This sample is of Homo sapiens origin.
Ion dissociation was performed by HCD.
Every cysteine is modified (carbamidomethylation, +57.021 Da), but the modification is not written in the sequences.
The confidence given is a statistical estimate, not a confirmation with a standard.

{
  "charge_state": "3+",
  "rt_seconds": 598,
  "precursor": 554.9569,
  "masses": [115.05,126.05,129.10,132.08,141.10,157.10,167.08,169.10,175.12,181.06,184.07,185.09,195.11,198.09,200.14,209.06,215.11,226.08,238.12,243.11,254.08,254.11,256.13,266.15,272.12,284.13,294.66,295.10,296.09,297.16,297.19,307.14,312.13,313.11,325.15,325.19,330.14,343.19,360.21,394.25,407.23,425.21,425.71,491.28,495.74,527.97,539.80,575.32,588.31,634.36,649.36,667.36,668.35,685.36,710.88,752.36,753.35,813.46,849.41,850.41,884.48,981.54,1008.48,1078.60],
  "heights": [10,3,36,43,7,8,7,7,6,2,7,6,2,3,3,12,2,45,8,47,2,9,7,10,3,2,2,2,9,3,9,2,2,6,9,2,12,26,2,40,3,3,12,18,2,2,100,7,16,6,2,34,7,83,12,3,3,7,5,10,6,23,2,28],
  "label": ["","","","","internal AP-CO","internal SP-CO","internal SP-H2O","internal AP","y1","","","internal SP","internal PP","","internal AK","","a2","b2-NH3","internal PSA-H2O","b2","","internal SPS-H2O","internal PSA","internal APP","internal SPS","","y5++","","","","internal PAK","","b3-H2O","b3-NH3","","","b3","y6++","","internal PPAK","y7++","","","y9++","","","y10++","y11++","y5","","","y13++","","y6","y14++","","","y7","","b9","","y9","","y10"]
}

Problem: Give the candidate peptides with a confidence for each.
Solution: NQSPSAPPAKPPSTQR
Probability correct: 0.99

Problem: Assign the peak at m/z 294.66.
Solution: m/z 294.66 is identified as y5++, representing the last 5 residues (PSTQR), charge 2+.

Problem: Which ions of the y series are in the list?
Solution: y1, y5, y6, y7, y9, y10, y11, y13 and y14.